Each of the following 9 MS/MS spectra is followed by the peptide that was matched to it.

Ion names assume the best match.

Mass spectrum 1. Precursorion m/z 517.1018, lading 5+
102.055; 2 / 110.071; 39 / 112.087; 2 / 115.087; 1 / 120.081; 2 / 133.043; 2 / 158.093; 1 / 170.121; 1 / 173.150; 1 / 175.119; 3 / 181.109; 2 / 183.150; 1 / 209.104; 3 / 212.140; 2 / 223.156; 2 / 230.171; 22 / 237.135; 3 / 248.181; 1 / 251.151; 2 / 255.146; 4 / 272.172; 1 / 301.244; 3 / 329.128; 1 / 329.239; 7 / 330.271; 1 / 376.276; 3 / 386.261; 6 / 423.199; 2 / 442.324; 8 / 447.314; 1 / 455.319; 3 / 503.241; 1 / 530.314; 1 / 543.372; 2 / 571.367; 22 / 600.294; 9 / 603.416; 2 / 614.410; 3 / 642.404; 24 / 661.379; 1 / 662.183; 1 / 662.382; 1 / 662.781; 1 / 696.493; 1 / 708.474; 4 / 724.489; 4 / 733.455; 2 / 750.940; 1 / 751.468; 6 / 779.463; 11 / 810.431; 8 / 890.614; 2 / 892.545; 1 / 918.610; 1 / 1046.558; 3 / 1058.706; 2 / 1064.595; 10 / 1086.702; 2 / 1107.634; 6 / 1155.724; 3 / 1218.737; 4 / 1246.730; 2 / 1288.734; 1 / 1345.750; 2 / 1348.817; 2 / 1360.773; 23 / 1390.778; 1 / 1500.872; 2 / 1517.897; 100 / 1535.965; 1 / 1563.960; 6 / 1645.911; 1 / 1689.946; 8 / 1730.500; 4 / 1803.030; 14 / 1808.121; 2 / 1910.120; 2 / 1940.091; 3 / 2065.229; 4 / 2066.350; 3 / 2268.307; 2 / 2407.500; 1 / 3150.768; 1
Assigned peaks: 175.119 y1+ +R, 272.172 y2+ +P, 503.241 y4+ +AC(+57.02), 600.294 y5+ +P, 810.431 y7+ +PL, 1517.897 y11+, 1689.946 y13+ +GD, 1803.030 y14+ +L, 1940.091 y15+ +H, 329.239 b1+ +(+229.16)-V, 442.324 b2+ +L, 571.367 b3+ +E, 642.404 b4+ +A, 779.463 b5+ +H, 892.545 b6+ +L, 1064.595 b8+ +GD, 158.093 y1-NH3+, 255.146 y2-NH3+, 1046.558 y9-NH3+, 301.244 a1+, 543.372 a3+, 614.410 a4+, 751.468 a5+, 181.109 internal-AH-CO, 209.104 internal-AH, 223.156 internal-HL-CO, 251.151 internal-HL, 329.128 internal-PAC(+57.02), 423.199 internal-HLGD, 455.319 internal-PK(+229.16), 708.474 internal-PK(+229.16)PR, 918.610 internal-PK(+229.16)PRPL, 102.055 immonium E, 110.071 immonium H, 112.087 immonium R-NH3, 133.043 immonium C(cam), 230.171 cleaved tag
Candidate: (+229.16)-VLEAHLGDPK(+229.16)PRPLPAC(+57.02)PR
Estimated probability: 99%
Elemental formula: C110[13C]8H195N31[15N]2O29S
Explained intensity: 74%
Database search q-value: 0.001
Neutral mass: 2580.473 Da

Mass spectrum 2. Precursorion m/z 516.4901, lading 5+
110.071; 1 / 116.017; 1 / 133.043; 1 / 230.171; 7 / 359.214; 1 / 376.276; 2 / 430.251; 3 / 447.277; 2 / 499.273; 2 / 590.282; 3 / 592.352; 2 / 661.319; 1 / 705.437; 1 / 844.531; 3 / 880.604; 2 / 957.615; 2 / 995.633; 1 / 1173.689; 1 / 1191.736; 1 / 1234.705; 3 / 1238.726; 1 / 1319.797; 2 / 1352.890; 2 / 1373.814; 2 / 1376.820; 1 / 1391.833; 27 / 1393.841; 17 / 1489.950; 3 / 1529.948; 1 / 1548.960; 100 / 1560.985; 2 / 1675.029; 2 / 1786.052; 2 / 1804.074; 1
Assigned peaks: 376.276 y1+ +K(+229.16), 880.604 y3+ +FK(+229.16), 995.633 y4+ +D, 1352.890 y5+ +K(+229.16), 1489.950 y6+ +H, 1560.985 y7+ +A, 1675.029 y8+ +N, 1804.074 y9+ +E, 359.214 b1+ +(+229.16)-E, 430.251 b2+ +A, 590.282 b3+ +C(+57.02), 661.319 b4+ +A, 1786.052 y9-H2O+, 110.071 immonium H, 133.043 immonium C(cam), 230.171 cleaved tag
Candidate: (+229.16)-EAC(+57.02)ANENAHK(+229.16)DFK(+229.16)K(+229.16)
Estimated probability: 90%
Elemental formula: C101[13C]16H188N26[15N]4O32S
Explained intensity: 17%
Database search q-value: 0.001
Neutral mass: 2577.414 Da

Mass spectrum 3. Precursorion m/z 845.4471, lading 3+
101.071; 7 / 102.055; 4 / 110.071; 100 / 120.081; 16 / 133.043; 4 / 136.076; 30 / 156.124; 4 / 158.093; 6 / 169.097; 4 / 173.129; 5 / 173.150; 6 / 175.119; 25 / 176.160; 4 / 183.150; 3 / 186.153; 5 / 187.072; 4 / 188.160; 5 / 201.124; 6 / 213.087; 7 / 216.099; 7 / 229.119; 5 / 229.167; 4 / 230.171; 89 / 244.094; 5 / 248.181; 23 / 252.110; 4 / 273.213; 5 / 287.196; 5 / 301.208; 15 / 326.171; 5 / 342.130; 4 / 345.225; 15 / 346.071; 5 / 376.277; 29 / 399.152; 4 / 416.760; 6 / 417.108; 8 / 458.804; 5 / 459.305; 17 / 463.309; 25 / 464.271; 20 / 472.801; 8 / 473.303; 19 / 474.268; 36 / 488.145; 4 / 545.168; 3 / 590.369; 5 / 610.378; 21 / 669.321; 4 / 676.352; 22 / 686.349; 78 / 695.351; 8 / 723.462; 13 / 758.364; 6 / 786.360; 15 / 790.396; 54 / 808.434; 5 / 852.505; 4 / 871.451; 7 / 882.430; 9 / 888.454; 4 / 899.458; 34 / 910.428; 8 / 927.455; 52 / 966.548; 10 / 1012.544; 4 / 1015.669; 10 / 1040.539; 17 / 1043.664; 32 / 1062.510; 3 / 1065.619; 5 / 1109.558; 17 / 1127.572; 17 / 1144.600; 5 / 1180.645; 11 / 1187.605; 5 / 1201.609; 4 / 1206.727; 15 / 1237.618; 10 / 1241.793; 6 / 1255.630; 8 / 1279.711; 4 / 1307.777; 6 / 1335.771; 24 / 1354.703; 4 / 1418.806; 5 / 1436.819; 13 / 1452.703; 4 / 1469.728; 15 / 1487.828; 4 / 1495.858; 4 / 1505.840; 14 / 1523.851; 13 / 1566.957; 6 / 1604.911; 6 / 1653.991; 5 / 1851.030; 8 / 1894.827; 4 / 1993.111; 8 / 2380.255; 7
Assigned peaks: 376.277 y1+ +K(+229.16), 463.309 y2+ +S, 610.378 y3+ +F, 723.462 y4+ +L, 852.505 y5+ +E, 966.548 y6+ +N, 1065.619 y7+ +V, 1180.645 y8+ +D, 1279.711 y9+ +V, 301.208 b1+ +(+229.16)-A, 464.271 b2+ +Y, 676.352 b4+ +PD, 790.396 b5+ +N, 927.455 b6+ +H, 1040.539 b7+ +L, 1127.572 b8+ +S, 1255.630 b9+ +Q, 1354.703 b10+ +V, 1469.728 b11+ +D, 910.428 b6-NH3+, 1109.558 b8-H2O+, 1237.618 b9-H2O+, 1452.703 b11-NH3+, 273.213 a1+, 899.458 a6+, 1012.544 a7+, 173.129 internal-LS-CO, 201.124 internal-LS, 213.087 internal-PD, 216.099 internal-SQ, 244.094 internal-NE, 252.110 internal-NH, 101.071 immonium Q, 102.055 immonium E, 110.071 immonium H, 120.081 immonium F, 136.076 immonium Y, 230.171 cleaved tag
Candidate: (+229.16)-AYPDNHLSQVDVNELFSK(+229.16)
Estimated probability: 99%
Elemental formula: C108[13C]8H178N26[15N]2O35
Explained intensity: 54%
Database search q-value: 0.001
Neutral mass: 2533.319 Da

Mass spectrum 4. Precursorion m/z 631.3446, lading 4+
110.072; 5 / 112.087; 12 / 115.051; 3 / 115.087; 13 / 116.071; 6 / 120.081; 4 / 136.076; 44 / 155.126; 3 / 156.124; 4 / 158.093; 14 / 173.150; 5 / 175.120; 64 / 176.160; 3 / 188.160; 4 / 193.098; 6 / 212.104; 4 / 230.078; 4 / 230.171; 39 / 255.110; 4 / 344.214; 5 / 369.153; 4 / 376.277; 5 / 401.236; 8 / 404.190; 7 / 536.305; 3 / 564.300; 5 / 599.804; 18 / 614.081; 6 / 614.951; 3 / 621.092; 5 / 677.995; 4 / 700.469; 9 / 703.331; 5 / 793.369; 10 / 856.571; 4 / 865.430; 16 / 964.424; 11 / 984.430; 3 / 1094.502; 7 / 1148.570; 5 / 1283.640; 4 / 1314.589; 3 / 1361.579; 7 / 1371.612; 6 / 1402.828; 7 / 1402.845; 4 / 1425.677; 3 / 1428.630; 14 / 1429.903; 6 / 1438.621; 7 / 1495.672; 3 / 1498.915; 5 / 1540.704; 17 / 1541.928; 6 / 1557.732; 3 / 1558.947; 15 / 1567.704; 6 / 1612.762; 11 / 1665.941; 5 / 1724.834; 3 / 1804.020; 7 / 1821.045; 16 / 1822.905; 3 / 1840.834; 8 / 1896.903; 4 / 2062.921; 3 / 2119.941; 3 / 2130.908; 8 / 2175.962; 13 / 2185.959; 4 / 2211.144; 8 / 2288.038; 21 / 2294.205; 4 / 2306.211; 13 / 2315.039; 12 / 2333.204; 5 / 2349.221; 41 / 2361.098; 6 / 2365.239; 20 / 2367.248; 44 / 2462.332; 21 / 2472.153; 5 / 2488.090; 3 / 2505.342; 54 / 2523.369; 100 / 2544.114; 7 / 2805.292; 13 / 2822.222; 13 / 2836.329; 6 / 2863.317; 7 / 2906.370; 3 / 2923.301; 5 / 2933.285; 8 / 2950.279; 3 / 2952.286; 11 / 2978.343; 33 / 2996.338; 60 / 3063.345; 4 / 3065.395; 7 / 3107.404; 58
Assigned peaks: 175.120 y1+ +R, 700.469 y4+ +PAK(+229.16), 856.571 y5+ +R, 1429.903 y8+ +K(+229.16)SE, 1558.947 y9+ +E, 1821.045 y11+ +FD, 344.214 b1+ +(+229.16)-N, 964.424 b6+, 1822.905 b11+, 158.093 y1-NH3+, 1541.928 y9-NH3+, 1804.020 y11-NH3+, 112.087 immonium R-NH3, 120.081 immonium F, 230.171 cleaved tag
Candidate: (+229.16)-NENDFDEK(+229.16)SERPAK(+229.16)R
Estimated probability: 90%
Elemental formula: C99[13C]12H179N28[15N]3O35
Explained intensity: 18%
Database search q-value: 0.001
Neutral mass: 2521.349 Da

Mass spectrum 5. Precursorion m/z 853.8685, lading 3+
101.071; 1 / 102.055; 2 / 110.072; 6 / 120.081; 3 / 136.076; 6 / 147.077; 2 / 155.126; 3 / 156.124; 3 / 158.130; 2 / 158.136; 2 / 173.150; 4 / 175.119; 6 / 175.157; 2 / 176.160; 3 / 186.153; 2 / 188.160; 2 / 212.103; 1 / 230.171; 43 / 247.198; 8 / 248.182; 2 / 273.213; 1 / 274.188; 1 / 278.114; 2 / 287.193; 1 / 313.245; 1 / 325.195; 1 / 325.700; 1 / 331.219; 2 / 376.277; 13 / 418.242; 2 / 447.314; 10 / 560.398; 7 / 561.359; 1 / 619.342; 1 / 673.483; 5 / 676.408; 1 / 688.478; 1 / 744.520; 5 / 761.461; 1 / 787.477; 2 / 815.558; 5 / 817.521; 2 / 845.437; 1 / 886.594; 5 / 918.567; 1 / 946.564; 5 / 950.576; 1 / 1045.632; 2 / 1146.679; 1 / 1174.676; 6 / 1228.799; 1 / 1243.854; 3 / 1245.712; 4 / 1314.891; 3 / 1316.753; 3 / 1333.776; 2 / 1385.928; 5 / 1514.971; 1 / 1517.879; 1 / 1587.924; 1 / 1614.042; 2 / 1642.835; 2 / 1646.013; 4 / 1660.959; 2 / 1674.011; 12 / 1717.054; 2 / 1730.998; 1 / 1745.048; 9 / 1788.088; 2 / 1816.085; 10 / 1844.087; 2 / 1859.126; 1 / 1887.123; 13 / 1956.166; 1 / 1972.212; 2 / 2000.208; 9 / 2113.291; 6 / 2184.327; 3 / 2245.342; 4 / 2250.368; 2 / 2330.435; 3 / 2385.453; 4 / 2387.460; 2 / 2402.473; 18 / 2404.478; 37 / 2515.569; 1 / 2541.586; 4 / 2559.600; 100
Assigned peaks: 376.277 y1+ +K(+229.16), 447.314 y2+ +A, 560.398 y3+ +L, 673.483 y4+ +L, 744.520 y5+ +A, 815.558 y6+ +A, 886.594 y7+ +A, 1243.854 y8+ +K(+229.16), 1314.891 y9+ +A, 1385.928 y10+ +A, 1514.971 y11+ +E, 1614.042 y12+ +V, 331.219 b1+ +(+229.16)-T, 688.478 b2+ +K(+229.16), 817.521 b3+ +E, 946.564 b4+ +E, 1045.632 b5+ +V, 1174.676 b6+ +E, 1245.712 b7+ +A, 1316.753 b8+ +A, 1674.011 b9+ +K(+229.16), 1745.048 b10+ +A, 1816.085 b11+ +A, 1887.123 b12+ +A, 2000.208 b13+ +L, 2113.291 b14+ +L, 2184.327 b15+ +A, 918.567 a4+, 1146.679 a6+, 1646.013 a9+, 1717.054 a10+, 1788.088 a11+, 1859.126 a12+, 1972.212 a13+, 2559.600 p+, 102.055 immonium E, 230.171 cleaved tag
Candidate: (+229.16)-TK(+229.16)EEVEAAK(+229.16)AAALLAK(+229.16)
Estimated probability: 99%
Elemental formula: C104[13C]16H207N23[15N]4O32
Explained intensity: 65%
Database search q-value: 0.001
Neutral mass: 2558.584 Da

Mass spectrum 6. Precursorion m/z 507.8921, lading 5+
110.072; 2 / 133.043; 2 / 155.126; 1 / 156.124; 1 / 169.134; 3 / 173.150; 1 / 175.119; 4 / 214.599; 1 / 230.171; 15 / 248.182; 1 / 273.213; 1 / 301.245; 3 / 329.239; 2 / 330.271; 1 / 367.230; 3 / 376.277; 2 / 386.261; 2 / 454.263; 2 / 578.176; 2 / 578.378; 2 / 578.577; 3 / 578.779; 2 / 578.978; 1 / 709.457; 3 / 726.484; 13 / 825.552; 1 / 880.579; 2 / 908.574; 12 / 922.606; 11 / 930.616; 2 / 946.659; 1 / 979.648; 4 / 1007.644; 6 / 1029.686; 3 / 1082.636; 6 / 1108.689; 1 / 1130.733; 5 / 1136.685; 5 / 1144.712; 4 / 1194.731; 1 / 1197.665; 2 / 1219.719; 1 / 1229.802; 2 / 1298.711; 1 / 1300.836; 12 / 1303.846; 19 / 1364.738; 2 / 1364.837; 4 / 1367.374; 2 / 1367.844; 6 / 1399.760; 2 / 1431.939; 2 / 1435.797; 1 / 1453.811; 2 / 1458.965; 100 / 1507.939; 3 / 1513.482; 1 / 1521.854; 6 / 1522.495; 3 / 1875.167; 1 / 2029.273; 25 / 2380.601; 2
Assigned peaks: 175.119 y1+ +R, 726.484 y4+ +PPK(+229.16), 825.552 y5+ +V, 922.606 y6+ +P, 1082.636 y7+ +C(+57.02), 1197.665 y8+ +D, 1298.711 y9+ +T, 1399.760 y10+ +T, 367.230 b1+ +(+229.16)-H, 454.263 b2+ +S, 908.574 b4+ +PK(+229.16), 1007.644 b5+ +V, 1136.685 b6+ +E, 1453.811 b9+ +TTD, 709.457 y4-NH3+, 1219.719 b7-H2O+, 1435.797 b9-H2O+, 880.579 a4+, 979.648 a5+, 1108.689 a6+, 110.072 immonium H, 133.043 immonium C(cam), 230.171 cleaved tag
Candidate: (+229.16)-HSPK(+229.16)VETTDC(+57.02)PVPPK(+229.16)R
Estimated probability: 99%
Elemental formula: C103[13C]12H190N27[15N]3O31S
Explained intensity: 30%
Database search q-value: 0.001
Neutral mass: 2534.424 Da

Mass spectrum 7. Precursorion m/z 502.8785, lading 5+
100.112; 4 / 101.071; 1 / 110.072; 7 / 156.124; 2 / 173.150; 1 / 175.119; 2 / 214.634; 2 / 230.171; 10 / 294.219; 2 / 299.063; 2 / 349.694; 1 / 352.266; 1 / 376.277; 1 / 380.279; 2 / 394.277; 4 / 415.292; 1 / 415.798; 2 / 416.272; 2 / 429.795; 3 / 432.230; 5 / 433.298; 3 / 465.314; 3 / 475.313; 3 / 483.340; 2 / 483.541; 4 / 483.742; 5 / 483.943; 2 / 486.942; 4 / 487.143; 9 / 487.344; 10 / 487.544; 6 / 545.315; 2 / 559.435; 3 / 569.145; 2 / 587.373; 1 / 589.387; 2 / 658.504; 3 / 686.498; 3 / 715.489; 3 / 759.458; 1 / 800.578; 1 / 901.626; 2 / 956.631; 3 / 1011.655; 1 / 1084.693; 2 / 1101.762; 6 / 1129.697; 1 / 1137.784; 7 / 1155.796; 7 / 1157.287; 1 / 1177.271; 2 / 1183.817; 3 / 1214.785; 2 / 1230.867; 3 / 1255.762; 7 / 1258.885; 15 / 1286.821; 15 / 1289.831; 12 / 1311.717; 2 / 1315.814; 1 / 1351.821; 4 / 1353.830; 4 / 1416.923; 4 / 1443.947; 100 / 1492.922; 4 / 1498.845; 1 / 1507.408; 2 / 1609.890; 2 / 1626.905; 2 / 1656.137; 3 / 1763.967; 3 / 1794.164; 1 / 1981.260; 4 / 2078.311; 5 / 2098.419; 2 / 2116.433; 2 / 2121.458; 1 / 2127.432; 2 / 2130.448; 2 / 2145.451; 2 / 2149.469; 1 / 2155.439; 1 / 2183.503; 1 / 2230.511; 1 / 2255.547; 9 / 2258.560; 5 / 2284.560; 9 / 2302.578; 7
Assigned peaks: 175.119 y1+ +R, 1255.762 y8+, 1498.845 y10+ +QD, 1626.905 y11+ +Q, 1763.967 y12+ +H, 432.230 b2+ +(+229.16)-SD, 545.315 b3+ +L, 1609.890 y11-NH3+, 101.071 immonium Q, 110.072 immonium H, 230.171 cleaved tag
Candidate: (+229.16)-SDLTTHQQDHLGK(+229.16)RPYR
Estimated probability: 90%
Elemental formula: C103[13C]8H178N32[15N]2O32
Explained intensity: 10%
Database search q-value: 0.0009
Neutral mass: 2509.356 Da

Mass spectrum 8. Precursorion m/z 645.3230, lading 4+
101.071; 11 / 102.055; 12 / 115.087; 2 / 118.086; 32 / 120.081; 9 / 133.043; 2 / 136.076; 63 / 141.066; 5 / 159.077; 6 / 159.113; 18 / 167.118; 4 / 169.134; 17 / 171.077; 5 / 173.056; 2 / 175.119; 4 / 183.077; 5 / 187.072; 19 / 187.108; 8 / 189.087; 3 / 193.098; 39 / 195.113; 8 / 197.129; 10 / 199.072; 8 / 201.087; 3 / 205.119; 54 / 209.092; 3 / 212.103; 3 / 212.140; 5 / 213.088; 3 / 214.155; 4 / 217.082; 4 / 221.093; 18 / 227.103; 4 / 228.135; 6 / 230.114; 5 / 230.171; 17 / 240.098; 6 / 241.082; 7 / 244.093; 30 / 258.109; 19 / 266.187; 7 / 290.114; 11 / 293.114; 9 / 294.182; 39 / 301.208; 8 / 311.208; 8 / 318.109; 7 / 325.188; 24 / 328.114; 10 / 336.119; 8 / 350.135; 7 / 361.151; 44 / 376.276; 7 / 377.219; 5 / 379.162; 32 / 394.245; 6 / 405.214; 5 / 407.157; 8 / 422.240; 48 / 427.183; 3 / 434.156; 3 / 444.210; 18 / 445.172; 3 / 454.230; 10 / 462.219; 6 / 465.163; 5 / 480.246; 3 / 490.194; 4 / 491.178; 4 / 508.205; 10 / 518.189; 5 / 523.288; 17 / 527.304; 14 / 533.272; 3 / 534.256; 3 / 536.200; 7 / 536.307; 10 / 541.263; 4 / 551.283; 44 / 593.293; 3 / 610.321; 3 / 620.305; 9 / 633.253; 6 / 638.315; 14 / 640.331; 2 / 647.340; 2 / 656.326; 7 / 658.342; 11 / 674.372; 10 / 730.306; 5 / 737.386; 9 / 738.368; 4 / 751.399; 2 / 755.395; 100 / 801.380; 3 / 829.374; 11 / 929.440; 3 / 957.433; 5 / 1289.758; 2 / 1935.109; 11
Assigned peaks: 376.276 y1+ +K(+229.16), 536.307 y2+ +C(+57.02), 751.399 y4+ +SQ, 301.208 b1+ +(+229.16)-A, 527.304 b3+ +PE, 674.372 b4+ +F, 647.340 y3-NH3+, 101.071 immonium Q, 102.055 immonium E, 120.081 immonium F, 133.043 immonium C(cam), 136.076 immonium Y, 230.171 cleaved tag
Candidate: (+229.16)-APEFPSYK(+229.16)EC(+57.02)C(+57.02)SQC(+57.02)K(+229.16)
Estimated probability: 90%
Elemental formula: C103[13C]12H179N24[15N]3O33S3
Explained intensity: 14%
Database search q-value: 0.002
Neutral mass: 2577.263 Da

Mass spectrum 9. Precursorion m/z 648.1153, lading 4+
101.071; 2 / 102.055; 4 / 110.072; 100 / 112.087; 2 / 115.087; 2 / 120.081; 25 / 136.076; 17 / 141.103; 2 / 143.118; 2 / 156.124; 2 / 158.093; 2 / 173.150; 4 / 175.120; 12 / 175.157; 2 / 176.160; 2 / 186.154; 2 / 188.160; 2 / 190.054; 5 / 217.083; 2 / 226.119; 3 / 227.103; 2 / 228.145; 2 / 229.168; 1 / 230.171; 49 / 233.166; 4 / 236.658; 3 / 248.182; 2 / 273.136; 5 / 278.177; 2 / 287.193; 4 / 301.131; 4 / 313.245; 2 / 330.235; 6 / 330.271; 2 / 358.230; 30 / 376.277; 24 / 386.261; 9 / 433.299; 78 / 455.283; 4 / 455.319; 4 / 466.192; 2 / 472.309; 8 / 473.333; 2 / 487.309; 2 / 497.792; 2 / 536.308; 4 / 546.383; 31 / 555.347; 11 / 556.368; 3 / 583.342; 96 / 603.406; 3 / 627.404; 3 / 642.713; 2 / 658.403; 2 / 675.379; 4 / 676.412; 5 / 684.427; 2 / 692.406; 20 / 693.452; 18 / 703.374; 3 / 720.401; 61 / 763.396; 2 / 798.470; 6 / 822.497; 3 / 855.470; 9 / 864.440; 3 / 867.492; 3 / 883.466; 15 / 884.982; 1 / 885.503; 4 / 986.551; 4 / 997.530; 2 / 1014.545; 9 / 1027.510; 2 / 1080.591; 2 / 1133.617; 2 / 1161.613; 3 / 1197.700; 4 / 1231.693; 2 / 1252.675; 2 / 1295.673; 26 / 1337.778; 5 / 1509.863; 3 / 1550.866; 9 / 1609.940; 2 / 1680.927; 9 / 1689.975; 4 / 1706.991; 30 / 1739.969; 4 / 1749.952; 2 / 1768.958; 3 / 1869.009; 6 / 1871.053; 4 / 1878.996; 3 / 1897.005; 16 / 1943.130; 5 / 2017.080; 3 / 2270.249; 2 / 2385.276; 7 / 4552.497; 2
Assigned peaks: 376.277 y1+ +K(+229.16), 433.299 y2+ +G, 546.383 y3+ +L, 693.452 y4+ +F, 822.497 y5+ +E, 1080.591 y8+ +GNS, 1252.675 y10+ +TA, 1609.940 y11+ +K(+229.16), 1706.991 y12+ +P, 287.193 b1+ +(+229.16)-G, 358.230 b2+ +A, 455.283 b3+ +P, 583.342 b4+ +Q, 720.401 b5+ +H, 883.466 b6+ +Y, 1337.778 b8+ +PK(+229.16), 1509.863 b10+ +TA, 1680.927 b12+ +GN, 1897.005 b14+ +SE, 1133.617 y9-H2O+, 1689.975 y12-NH3+, 703.374 b5-NH3+, 1749.952 b13-H2O+, 1878.996 b14-H2O+, 330.235 a2+, 555.347 a4+, 692.406 a5+, 855.470 a6+, 1869.009 a14+, 217.083 internal-SE, 226.119 internal-PQ, 273.136 internal-HY-CO, 301.131 internal-HY, 455.319 internal-PK(+229.16), 556.368 internal-PK(+229.16)T, 627.404 internal-PK(+229.16)TA, 684.427 internal-PK(+229.16)TAG, 798.470 internal-PK(+229.16)TAGN, 101.071 immonium Q, 102.055 immonium E, 110.072 immonium H, 120.081 immonium F, 136.076 immonium Y, 230.171 cleaved tag
Candidate: (+229.16)-GAPQHYPK(+229.16)TAGNSEFLGK(+229.16)
Estimated probability: 99%
Elemental formula: C109[13C]12H188N27[15N]3O32
Explained intensity: 78%
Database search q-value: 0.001
Neutral mass: 2588.432 Da

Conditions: The material is from Homo sapiens. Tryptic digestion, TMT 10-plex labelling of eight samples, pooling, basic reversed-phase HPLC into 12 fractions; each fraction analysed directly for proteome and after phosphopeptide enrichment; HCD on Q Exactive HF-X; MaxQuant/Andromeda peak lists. Proteolysis was carried out with trypsin. The spectra were recorded on Q Exactive HF-X. These are deconvoluted peaks, so an ion of higher charge, the precursor included, can appear at its 1+ m/z.